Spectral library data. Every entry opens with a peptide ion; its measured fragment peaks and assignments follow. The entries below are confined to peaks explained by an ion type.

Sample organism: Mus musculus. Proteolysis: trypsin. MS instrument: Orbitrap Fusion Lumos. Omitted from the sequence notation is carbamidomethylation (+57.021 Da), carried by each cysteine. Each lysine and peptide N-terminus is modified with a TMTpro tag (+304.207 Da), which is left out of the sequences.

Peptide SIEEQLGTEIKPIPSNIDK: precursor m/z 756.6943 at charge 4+
101.071	166	immonium Q
102.055	297	immonium E
157.098	72	PS-CO internal
185.093	77	PS internal
240.100	119	EQ-H2O internal
258.110	105	EQ internal
259.095	77	EE internal
281.125	84	PSN-H2O internal
299.135	146	PSN internal
305.215	502	intact tag
392.247	220	b1
412.221	85	IPSN internal
451.322	524	y1
477.338	74	a2
487.324	73	b2-H2O
489.284	152	y6++
505.333	463	b2
546.399	163	IK internal
566.349	755	y2
634.375	848	b3
643.452	174	IKP internal
675.436	147	EIK internal
679.432	188	y3
763.417	625	b4
793.473	140	y4
863.483	126	y5-NH3
873.461	79	b5-H2O
891.477	999	b5
919.033	319	b11++
959.552	86	y6-H2O
960.543	66	y6-NH3
977.563	592	y6
1004.551	192	b6
1061.578	102	b7
1291.676	81	b9
P(correct): 0.99